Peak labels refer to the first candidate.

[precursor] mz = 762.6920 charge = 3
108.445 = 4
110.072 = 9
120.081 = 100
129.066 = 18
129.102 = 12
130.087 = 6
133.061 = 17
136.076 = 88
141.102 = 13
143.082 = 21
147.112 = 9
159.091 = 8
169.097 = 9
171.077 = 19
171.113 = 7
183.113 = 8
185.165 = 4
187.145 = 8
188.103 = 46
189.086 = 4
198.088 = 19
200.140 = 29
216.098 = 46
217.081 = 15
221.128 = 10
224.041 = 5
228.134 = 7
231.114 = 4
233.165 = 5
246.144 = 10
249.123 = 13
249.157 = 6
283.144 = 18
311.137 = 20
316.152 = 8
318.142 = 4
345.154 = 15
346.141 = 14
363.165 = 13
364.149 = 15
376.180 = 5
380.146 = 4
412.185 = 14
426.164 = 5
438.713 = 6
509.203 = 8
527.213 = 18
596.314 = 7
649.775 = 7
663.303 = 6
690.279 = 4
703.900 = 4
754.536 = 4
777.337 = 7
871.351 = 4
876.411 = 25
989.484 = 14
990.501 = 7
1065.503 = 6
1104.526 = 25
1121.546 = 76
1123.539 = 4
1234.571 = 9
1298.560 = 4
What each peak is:
110.072 immonium H
120.081 immonium F
133.061 y1
136.076 immonium Y
141.102 int PA-CO
169.097 int PA
188.103 a2
189.086 int DT-CO
198.088 b2-H2O
216.098 b2
217.081 int DT
221.128 int TF-CO
228.134 y2-H2O
231.114 int TF-H2O
246.144 y2
249.123 int TF
283.144 int FY-CO
311.137 int FY
345.154 b3-H2O
346.141 b3-NH3
363.165 b3
364.149 int DTF
380.146 int YDT
412.185 int TFY
426.164 int FYD
509.203 b4-NH3
527.213 int TFYD
596.314 y5
663.303 int PAYGHH
1104.526 y10-NH3
1121.546 y10
Best hit: NTFYDTFYIPAYGHHNVLN
Posterior probability: 0.90
Next best: -
Modifications: none | Theoretical neutral mass: 2285.0542 Da | Intensity explained: 70% | Backbone bonds with an ion: 6 of 18 | Source protein: UDP-N-acetylmuramate--L-alanine ligase (murC, P40778) | Residues: 249-267 | Taxon: Bacillus subtilis | Observed mass: 2285.054 Da | Termini: one end was not made by the enzyme

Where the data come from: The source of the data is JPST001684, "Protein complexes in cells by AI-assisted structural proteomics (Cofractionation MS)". Sample source (organism): Bacillus subtilis subsp. subtilis str. 168. Sample conditions: strain: 168. The protease used was trypsin. Analysis was carried out on Q Exactive.